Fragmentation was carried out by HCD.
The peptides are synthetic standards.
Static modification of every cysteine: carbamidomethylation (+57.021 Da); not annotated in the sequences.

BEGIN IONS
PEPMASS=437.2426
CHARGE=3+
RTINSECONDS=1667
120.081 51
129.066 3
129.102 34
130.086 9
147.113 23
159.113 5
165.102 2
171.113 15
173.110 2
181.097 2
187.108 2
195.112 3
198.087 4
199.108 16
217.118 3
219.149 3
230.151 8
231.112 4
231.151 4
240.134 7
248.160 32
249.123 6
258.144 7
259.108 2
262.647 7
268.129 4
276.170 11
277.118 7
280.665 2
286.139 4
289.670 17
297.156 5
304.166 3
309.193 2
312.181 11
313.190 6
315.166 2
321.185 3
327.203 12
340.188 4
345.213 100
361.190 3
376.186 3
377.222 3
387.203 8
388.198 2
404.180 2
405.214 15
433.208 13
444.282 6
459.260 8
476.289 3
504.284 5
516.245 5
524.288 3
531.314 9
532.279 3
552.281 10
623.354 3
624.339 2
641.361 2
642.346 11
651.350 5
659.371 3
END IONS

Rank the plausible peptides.
FKEFVQSVPTK
Assignment confidence: 0.99

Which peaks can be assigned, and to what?
imm(F) at 120.081, y1-H2O at 129.102, y1-NH3 at 130.086, y1 at 147.113, int. SV-CO at 159.113, int. PT-CO at 171.113, y3++ at 173.110, int. PT-H2O at 181.097, int. SV at 187.108, int. PT at 199.108, y2-H2O at 230.151, int. KE-H2O at 240.134, y2 at 248.160, int. EF-CO at 249.123, int. KE at 258.144, int. EF-H2O at 259.108, b4-NH3++ at 268.129, b2 at 276.170, int. EF at 277.118, int. VQS-H2O at 297.156, int. VQS at 315.166, y6-H2O++ at 321.185, y3-H2O at 327.203, y3 at 345.213, int. EFV at 376.186, a3 at 377.222, b3-H2O at 387.203, b3 at 405.214, y4 at 444.282, int. KEFV at 504.284, a4 at 524.288, y5 at 531.314, b4 at 552.281, a5 at 623.354, y6-H2O at 641.361, y6-NH3 at 642.346, b5 at 651.350, y6 at 659.371

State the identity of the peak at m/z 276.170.
The peak at m/z 276.170 is the ion b2, which here means the first 2 residues (FK), charge 1+.

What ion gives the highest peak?
For m/z 345.213, the assignment is y3: the last 3 residues (PTK), charge 1+.